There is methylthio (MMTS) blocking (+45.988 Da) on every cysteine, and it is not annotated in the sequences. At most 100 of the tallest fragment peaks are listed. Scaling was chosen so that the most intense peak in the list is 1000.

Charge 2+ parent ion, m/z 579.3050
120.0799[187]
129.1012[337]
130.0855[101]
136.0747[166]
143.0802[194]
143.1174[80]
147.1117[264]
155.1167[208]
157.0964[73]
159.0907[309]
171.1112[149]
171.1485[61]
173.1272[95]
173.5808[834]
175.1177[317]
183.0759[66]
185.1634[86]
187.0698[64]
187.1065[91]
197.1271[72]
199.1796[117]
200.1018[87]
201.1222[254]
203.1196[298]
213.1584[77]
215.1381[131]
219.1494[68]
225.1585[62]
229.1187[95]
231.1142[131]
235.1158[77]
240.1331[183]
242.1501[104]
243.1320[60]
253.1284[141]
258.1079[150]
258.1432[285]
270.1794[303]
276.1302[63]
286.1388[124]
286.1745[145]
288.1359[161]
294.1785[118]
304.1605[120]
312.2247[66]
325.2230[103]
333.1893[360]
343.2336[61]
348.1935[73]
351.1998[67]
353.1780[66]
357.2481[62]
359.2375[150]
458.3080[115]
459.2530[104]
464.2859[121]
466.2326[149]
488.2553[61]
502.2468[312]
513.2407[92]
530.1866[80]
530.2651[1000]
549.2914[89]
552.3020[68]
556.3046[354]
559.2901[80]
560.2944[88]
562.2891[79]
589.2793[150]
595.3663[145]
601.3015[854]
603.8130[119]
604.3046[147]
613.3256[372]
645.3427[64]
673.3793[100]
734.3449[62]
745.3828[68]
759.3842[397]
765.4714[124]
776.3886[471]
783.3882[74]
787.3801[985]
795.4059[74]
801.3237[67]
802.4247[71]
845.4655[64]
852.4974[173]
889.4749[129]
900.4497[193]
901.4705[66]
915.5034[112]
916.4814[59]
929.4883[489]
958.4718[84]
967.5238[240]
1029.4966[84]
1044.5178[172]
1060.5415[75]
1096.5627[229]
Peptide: LGSLWAPSGNR
Posterior probability: 0.99
Competing matches: nothing close
PTMs: none; Monoisotopic mass: 1156.5989 Da; Matched intensity: 25%; Cleavages seen: 7 of 10; Species: Mus musculus; Neutral mass: 1156.595 Da; Order not shown by the fragments: P7-N10
Ions assigned:
175.1177 y1
530.2651 y5
601.3015 y6
787.3801 y7
1044.5178 y10
171.1112 b2
258.1432 b3
513.2407 y5-NH3
240.1331 b3-H2O
143.1174 a2
159.0907 immonium W
Likely also present: AAAGELQEDSGLHVLAR [z=3] - b2 143.0802, y3 359.2375, y4 458.3080, y5 595.3663, y7 765.4714, y8 852.4974, y9 967.5238, y10 1096.5627

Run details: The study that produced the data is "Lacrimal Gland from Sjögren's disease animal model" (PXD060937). Organism: Mus musculus. Experimental condition: material: lacrimal gland; strain: NOR/LtJ (NOD-derived); health: Sjögren's disease model (dry eye); time: 38 weeks of age; extract: urea lysate, S-Trap tryptic digest. The digest was prepared with trypsin. Fragmentation by HCD; spectra measured on Orbitrap Fusion ETD.